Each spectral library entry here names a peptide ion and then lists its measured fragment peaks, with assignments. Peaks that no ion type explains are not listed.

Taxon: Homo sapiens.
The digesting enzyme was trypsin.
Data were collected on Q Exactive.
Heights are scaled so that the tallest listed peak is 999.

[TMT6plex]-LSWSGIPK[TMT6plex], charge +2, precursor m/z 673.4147
1003.58 = 72 y7
873.50 = 163 b6
845.51 = 120 a6
760.42 = 279 b5
730.47 = 78 y5
703.40 = 88 b4
643.44 = 55 y4
616.37 = 73 b3
588.37 = 25 a3
473.33 = 835 y2
430.29 = 236 b2
402.29 = 49 a2
376.28 = 205 y1
343.25 = 275 b1
315.26 = 253 a1
230.17 = 999 cleaved tag
Match confidence: fairly confident, 90%

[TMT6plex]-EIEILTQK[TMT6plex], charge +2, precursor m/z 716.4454
1073.68 = 179 y7
960.59 = 173 y6
928.56 = 93 b6
910.54 = 81 b6-H2O
831.55 = 197 y5
827.51 = 321 b5
799.52 = 39 a5
718.47 = 279 y4
714.42 = 450 b4
707.44 = 29 prec-H2O++
686.43 = 119 a4
605.38 = 339 y3
601.34 = 925 b3
573.35 = 138 a3
504.34 = 187 y2
472.30 = 304 b2
444.30 = 167 a2
376.28 = 440 y1
359.21 = 866 b1
331.22 = 348 a1
243.13 = 53 int(IE)
230.17 = 999 cleaved tag
101.07 = 26 immonium Q
Match confidence: confident, 99%